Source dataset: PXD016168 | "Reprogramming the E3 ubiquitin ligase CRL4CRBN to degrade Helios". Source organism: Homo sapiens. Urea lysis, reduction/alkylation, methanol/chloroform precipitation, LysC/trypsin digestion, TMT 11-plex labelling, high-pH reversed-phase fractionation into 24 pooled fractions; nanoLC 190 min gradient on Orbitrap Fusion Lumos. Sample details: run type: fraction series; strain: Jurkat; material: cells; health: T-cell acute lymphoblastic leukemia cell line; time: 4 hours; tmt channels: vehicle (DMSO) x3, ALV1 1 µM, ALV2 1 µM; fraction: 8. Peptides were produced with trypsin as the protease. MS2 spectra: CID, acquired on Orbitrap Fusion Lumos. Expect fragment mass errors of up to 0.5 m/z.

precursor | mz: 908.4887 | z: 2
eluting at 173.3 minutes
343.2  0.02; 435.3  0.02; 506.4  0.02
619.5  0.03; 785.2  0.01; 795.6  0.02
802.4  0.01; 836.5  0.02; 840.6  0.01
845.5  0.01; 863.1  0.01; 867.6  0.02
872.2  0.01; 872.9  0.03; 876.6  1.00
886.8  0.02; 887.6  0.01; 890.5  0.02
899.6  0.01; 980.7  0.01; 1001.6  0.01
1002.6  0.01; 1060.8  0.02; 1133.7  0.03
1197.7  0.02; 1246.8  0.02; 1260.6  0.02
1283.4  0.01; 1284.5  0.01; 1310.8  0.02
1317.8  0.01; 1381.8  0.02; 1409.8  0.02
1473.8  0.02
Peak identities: y3 +PYR (435.3), y12 (1473.8), b10 (1381.8)
First choice: (tmt)-LYIM(ox)TLGC(cam)LAPYR
ID confidence: probable
Mods: a TMT 6/10/11-plex tag on the N-terminus, oxidation on M4 and carbamidomethylation on C8
Molecular formula: C80[13C]4H135N18[15N]O21S2
Precursor error: +0.1 ppm
Intensity explained: 4%
Cleavages seen: 2 of 12
Protein: N-alpha-acetyltransferase 50 (NAA50, Q9GZZ1)
Organism: Homo sapiens
Precursor neutral mass: 1814.963 Da